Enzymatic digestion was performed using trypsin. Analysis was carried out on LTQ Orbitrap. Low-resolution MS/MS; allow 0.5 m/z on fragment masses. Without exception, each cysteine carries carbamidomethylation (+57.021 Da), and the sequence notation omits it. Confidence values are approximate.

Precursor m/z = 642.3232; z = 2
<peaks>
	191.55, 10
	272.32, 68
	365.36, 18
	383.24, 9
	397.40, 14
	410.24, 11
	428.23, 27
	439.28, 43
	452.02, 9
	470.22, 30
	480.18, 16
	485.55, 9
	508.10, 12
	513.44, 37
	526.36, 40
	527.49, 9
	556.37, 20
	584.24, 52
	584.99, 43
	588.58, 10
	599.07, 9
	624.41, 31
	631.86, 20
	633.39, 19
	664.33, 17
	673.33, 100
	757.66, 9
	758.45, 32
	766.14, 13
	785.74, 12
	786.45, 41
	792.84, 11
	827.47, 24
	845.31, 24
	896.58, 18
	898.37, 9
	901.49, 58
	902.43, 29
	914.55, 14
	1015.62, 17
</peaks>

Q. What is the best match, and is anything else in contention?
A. LGVLDLFSS[Phospho]PR (0.98)

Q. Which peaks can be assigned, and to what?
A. 673.33: y(5), 272.32: y(2), 901.49: y(7), 439.28: y(3), 786.45: y(6), 526.36: y(4), 758.45: b(7), 902.43: y(7)+i, 428.23: y(4)-H3PO4, 827.47: b(8)-H2O, 633.39: parent-H2O^2, 365.36: b(4)-H2O, 1015.62: y(9)-H3PO4, 914.55: b(9)-H3PO4, 527.49: y(4)+i, 383.24: b(4)

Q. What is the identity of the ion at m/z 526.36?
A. The peak at m/z 526.36 is assigned to y(4), which represents the last 4 residues (SSPR), charge 1+.

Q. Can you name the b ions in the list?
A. b4 and b7.

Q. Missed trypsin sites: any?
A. No missed cleavages.